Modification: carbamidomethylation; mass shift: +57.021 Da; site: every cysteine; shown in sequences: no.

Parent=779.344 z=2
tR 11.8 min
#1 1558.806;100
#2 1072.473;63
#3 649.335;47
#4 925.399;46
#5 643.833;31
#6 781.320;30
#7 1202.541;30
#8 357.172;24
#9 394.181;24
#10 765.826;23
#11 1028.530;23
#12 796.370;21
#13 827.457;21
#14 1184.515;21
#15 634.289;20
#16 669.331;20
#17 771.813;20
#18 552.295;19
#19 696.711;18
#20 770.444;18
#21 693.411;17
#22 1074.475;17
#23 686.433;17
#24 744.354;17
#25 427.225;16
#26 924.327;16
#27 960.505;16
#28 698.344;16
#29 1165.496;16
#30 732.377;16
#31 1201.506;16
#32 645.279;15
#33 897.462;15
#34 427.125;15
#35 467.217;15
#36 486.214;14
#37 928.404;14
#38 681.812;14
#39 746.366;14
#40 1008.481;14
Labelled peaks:
649.34: y6
796.37: y7
925.40: y8
1072.47: y9
1201.51: y10
357.17: b3
486.21: b4
Likeliest peptide: (ac)-SQVEFEM(ox)ACASLK
Confidence: 90%
Theoretical neutral mass: 1556.6851 Da | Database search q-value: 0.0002 | Organism: Mus musculus | Neutral mass: 1556.673 Da | Residues whose order the peaks leave open: S1-V3, A8-K13

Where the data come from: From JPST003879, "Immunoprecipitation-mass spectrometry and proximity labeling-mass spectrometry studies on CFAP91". Material from Mus musculus was analysed. The study asks which proteins interact with or lie close to the radial spoke 3 protein CFAP91 in mouse testis and sperm. Testis lysates from wild-type mice and from Cfap91 knockout mice rescued with a CFAP91-BioID2-3xFLAG transgene were immunoprecipitated with anti-FLAG. Sperm from the same genotypes were biotin-labelled and streptavidin pull-downs were analysed by LC-MS/MS. Sample details: method: nanoLC-MS/MS, timsTOF Pro. The sample was digested using trypsin.